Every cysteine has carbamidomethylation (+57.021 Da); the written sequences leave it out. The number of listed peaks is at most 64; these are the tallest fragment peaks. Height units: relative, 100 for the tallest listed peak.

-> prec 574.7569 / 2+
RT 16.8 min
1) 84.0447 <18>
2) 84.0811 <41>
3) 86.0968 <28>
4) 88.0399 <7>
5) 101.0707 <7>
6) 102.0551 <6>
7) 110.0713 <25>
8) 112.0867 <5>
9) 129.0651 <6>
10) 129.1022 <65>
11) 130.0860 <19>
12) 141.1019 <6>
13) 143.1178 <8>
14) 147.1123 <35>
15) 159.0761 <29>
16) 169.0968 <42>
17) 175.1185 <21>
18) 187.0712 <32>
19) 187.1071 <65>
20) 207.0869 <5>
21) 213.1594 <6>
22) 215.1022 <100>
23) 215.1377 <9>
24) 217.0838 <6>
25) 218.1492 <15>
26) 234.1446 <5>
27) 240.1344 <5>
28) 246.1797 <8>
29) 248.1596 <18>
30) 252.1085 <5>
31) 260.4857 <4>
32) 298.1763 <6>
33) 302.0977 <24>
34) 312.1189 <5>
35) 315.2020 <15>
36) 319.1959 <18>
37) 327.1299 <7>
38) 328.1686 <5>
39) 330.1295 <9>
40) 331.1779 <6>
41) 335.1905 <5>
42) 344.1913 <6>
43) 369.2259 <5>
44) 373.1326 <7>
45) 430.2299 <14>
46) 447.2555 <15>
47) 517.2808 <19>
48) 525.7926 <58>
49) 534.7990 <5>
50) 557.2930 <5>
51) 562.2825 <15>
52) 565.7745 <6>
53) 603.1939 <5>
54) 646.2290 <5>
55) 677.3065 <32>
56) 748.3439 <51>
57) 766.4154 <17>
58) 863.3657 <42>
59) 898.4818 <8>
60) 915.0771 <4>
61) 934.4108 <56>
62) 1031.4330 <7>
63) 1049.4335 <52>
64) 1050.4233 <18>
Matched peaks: 147.1123 [y1] | 218.1492 [y2] | 319.1959 [y3] | 447.2555 [y4] | 562.2825 [y5] | 677.3065 [y6] | 748.3439 [y7] | 863.3657 [y8] | 934.4108 [y9] | 1049.4335 [y10] | 215.1022 [b2] | 129.1022 [y1-H2O] | 130.0860 [y1-NH3] | 430.2299 [y4-NH3] | 1031.4330 [y10-H2O] | 187.1071 [a2] | 159.0761 [DA-CO internal] | 187.0712 [DA internal] | 302.0977 [DAD internal] | 373.1326 [DADA internal] | 84.0447 [Q-NH3 immonium] | 84.0811 [K-NH3 immonium] | 88.0399 [D immonium] | 101.0707 [Q immonium]
Sequence: VDADAN[Deamidated]DQTAK
How sure: 0.99
Also possible: none close
Mods: deamidation on N6 | Calculated mass: 1147.4993 Da | Precursor error: -0.1 ppm | Share of listed intensity explained: 64% | Protein match: HSP90B (MEDL_30224, A0A8S3SEB5)

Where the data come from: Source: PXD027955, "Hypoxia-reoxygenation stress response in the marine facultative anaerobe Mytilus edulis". The sample under study is from Mytilus edulis. Sample conditions: material: digestive gland mitochondria; extract: phosphoprotein enrichment; treatment: normoxic control. The peptides come from proteins digested with trypsin. Spectrometer: Q Exactive.